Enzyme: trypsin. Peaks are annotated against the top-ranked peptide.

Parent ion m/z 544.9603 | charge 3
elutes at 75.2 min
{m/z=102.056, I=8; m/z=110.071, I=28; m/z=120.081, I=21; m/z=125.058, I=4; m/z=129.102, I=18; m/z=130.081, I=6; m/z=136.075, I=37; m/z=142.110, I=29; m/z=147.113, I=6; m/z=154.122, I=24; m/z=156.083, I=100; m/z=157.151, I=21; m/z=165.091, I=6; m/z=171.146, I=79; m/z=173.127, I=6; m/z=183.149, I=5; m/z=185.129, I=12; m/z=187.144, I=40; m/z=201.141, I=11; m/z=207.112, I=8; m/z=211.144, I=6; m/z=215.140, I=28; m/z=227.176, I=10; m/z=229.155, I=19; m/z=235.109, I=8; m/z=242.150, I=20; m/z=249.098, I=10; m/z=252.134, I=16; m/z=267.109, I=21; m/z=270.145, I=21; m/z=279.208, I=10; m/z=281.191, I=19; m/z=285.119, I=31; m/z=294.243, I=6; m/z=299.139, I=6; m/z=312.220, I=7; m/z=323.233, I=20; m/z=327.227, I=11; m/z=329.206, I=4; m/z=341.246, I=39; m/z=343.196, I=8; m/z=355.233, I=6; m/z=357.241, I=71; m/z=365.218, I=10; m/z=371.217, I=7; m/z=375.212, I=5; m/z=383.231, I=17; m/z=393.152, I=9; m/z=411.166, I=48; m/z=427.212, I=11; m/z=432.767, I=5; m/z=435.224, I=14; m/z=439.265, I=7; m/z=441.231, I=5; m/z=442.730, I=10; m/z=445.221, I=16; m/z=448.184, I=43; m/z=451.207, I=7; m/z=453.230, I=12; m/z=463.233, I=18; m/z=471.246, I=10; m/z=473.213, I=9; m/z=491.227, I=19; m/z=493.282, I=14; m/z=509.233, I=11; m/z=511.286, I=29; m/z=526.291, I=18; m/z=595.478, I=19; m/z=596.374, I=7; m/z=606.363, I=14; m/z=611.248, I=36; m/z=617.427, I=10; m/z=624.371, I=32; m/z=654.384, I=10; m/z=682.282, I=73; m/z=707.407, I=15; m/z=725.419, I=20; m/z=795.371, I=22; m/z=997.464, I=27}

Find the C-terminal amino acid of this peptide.
The residue is histidine (H).

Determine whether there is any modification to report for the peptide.
No modification to report.

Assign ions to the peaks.
y2 (285.12); y3 (448.18); y4 (611.25); y5 (682.28); y6 (795.37); y12 3+ (441.23); b2 (215.14); b4 (383.23); b7 (654.38); b8 (725.42); y2-H2O (267.11); b4-H2O (365.22); b8-H2O (707.41); a2 (187.14); a4 (355.23); int. LGA (242.15); int. TPA-H2O (252.13); int. TPA (270.15); int. ATLG (343.20); int. PATLGA (511.29); immonium E (102.06); immonium H (110.07); immonium Y (136.08)

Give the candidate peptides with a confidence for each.
ITPATLGALIAYYEH - 99%